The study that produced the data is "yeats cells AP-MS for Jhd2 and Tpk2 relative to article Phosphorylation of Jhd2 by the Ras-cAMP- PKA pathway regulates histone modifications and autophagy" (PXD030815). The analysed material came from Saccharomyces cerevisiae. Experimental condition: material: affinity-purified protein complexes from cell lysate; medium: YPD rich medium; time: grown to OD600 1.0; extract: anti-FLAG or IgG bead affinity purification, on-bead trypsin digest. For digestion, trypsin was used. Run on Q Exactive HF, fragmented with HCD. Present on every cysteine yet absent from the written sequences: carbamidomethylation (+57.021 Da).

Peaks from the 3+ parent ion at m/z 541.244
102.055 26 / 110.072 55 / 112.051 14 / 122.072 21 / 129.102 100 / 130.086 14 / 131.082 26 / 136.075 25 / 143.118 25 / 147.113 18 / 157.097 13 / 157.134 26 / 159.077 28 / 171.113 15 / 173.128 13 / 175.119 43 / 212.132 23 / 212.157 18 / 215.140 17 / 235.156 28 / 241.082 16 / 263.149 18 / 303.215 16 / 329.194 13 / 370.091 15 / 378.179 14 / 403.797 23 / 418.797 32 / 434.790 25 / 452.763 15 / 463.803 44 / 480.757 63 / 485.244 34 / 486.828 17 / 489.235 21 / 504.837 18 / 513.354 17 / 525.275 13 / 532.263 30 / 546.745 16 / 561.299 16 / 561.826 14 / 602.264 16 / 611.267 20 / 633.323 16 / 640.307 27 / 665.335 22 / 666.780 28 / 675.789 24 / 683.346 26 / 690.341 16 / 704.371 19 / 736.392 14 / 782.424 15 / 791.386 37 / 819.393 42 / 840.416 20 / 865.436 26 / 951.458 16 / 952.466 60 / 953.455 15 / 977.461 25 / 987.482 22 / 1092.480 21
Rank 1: TGLEEDGETEEEKR (very strong, 99%)
Calculated mass: 1620.7115 Da; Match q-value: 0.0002; Neutral mass: 1620.710 Da; Peptide ends: one end was not made by the enzyme; Residues the ladder does not order: T1-G2, G7-E8
Fragment ions:
175.119 → y1
791.386 → y6
159.077 → b2
666.780 → y11-H2O++
131.082 → a2
102.055 → imm(E)
977.461 → y8
675.789 → y11++
489.235 → y8++
1092.480 → y9
611.267 → y10++
602.264 → y10-H2O++
546.745 → y9++
561.299 → y4
690.341 → y5
303.215 → y2